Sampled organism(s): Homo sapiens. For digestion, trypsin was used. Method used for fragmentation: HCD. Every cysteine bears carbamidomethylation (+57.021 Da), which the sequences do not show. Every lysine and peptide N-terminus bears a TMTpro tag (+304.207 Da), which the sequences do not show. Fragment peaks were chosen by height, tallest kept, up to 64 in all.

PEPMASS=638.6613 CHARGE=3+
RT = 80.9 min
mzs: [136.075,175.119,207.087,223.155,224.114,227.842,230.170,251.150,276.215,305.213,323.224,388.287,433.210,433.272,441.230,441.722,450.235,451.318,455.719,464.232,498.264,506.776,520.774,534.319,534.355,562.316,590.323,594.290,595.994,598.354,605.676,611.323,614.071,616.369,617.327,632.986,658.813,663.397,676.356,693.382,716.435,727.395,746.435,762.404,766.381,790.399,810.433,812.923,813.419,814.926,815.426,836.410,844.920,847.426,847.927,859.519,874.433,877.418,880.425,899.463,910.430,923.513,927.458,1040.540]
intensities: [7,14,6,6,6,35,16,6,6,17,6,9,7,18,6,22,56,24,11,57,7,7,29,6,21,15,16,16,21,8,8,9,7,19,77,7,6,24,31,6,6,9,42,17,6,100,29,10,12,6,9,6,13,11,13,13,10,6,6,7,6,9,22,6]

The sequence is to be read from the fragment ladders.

The precursor at m/z 638.6613, charge 3+, has a neutral mass of 1912.962 Da.

y series, read from the C-terminus, starting from water plus a proton (19.018):
y1 451.318: +432.300 = K(+304.21)
y2 598.354: +147.036 = M(+15.99)
y3 727.395: +129.041 = E
y4 874.433: +147.038 = M(+15.99)
Subtracting the last y ion from MH+: 1039.54 = a gap of unknown composition

Series: b; read from: N-terminus; start: a proton (1.007):
b1 433.272: +432.265 = Q with the terminal +304.21
b2 562.316: +129.044 = E
b3 676.356: +114.040 = N
b4 790.399: +114.043 = N
b5 927.458: +137.059 = H
b6 1040.540: +113.082 = L/I

Match: QENNHLM(ox)EM(ox)K, calculated mass 1912.963 Da. Telling L from I takes more than these masses.

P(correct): 99%
Annotated peaks:
305.213 whole tag
433.272 b1
451.318 y1
455.719 b5-17(2+)
464.232 b5(2+)
520.774 b6(2+)
534.319 a2
534.355 y2-64
562.316 b2
594.290 b7(2+)
598.354 y2
617.327 precursor-64(3+)
632.986 precursor-17(3+)
658.813 b8(2+)
663.397 y3-64
676.356 b3
727.395 y3
762.404 a4
790.399 b4
810.433 y4-64
874.433 y4
899.463 a5
910.430 b5-17
923.513 y5-64
927.458 b5
1040.540 b6